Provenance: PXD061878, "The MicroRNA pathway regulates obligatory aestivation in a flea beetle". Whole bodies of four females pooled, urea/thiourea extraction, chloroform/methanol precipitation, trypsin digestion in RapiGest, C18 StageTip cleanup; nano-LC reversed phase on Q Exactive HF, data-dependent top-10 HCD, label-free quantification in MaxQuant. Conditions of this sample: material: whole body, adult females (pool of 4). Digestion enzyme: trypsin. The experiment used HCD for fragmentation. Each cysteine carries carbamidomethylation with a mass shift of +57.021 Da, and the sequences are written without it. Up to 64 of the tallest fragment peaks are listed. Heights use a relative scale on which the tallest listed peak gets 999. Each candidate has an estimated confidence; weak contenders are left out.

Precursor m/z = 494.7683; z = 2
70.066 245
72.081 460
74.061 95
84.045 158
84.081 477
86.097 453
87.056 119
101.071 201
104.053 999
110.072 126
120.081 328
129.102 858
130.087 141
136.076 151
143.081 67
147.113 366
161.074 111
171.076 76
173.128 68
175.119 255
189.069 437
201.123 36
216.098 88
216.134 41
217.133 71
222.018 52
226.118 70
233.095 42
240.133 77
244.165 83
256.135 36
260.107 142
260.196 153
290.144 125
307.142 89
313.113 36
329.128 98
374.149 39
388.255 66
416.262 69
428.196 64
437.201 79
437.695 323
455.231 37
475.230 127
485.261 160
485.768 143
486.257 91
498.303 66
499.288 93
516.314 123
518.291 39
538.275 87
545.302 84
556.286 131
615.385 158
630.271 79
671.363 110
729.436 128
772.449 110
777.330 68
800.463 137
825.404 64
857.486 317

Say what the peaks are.
V immonium = 72.081 | Q-NH3 immonium = 84.045 | K-NH3 immonium = 84.081 | L/I immonium = 86.097 | N immonium = 87.056 | Q immonium = 101.071 | M immonium = 104.053 | y1-H2O = 129.102 | y1-NH3 = 130.087 | y1 = 147.113 | a2 = 161.074 | b2 = 189.069 | b3 = 260.107 | y2 = 260.196 | b4 = 374.149 | y3 = 388.255 | prec-NH3++ = 486.257 | y4-H2O = 498.303 | y4-NH3 = 499.288 | y4 = 516.314 | y5 = 615.385 | y7 = 800.463 | y8 = 857.486

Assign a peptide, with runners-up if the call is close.
MGANVQQLK (almost certain)

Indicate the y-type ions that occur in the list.
y1, y2, y3, y4, y5, y7 and y8.

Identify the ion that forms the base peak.
That peak, m/z 104.053, is M immonium: the immonium ion of methionine.